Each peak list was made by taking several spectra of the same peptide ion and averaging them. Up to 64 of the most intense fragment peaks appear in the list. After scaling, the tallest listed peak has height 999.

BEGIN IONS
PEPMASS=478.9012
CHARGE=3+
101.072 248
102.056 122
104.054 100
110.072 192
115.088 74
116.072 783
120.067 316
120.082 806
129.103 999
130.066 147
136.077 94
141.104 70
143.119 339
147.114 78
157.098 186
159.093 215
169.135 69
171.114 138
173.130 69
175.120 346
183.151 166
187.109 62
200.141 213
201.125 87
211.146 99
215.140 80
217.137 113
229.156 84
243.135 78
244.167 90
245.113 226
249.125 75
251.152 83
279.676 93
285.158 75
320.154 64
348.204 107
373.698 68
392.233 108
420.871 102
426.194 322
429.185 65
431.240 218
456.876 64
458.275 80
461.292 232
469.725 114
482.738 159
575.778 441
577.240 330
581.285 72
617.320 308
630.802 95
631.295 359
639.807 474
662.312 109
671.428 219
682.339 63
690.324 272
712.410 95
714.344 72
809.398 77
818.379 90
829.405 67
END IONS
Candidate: GVQWIPDWGQAR with a sodium ion in place of a proton (+21.982 Da); the site is not settled - high, 99%
From protein: Isoleucine--tRNA ligase (ileS, P00956)
Taxon: Escherichia coli
Marked peaks:
imm. Q: 101.07
a_2: 129.10
b_2: 157.10
imm. W: 159.09
y_1: 175.12
b_3: 285.16
y_7^2: 426.19
y_4: 431.24
y_8^2: 482.74
y_9^2: 575.78
y_5: 617.32
y_10-18^2: 630.80
y_10-17^2: 631.30
y_10^2: 639.81
b_7: 818.38

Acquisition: Taxon: Escherichia coli. Fragmentation type: HCD.